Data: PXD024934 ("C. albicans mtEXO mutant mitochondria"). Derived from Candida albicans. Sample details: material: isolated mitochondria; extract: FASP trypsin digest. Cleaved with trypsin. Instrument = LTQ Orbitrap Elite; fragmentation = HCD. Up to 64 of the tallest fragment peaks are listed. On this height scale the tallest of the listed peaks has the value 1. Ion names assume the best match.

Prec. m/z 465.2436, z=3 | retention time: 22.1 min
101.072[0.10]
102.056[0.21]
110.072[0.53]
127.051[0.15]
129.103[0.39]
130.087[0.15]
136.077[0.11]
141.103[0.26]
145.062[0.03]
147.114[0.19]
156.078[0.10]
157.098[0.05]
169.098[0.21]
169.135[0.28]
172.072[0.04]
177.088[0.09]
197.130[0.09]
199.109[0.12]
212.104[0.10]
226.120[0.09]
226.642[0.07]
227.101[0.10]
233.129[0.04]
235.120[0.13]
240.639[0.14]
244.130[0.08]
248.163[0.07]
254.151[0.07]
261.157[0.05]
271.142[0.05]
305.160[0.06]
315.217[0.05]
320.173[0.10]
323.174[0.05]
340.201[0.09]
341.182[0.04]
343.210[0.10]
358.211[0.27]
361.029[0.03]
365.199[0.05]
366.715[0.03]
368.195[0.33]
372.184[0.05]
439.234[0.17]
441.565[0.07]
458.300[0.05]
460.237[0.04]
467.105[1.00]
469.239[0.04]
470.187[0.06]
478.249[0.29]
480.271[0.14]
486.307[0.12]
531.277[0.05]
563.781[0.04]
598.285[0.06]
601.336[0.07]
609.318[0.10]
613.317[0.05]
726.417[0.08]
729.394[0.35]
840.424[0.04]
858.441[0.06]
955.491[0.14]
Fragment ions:
102.056: imm. E
129.103: y1-H2O
130.087: y1-NH3
141.103: a2
147.114: y1
169.098: b2
244.130: y2-NH3
254.151: PVG internal
261.157: y2
271.142: VGN internal
340.201: y3-H2O
341.182: y3-NH3
358.211: y3
365.199: y7(2+)
368.195: PVGN internal
439.234: b5
441.565: y13(3+)
469.239: y9-H2O(2+)
478.249: y9(2+)
486.307: y4
563.781: y11(2+)
598.285: PEGADK internal
601.336: y5
613.317: y12(2+)
729.394: y7
840.424: y8-H2O
858.441: y8
955.491: y9
Likeliest peptide: APVGNPEGADKPNK
Probability: 99%
Modified residues: none | Monoisotopic mass: 1392.6997 Da | Error: +6.6 ppm | Intensity explained: 47% | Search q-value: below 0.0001 | Source protein: Fructose-bisphosphate aldolase (FBA1, Q9URB4) | Protein's organism: Candida albicans | Observed mass: 1392.709 Da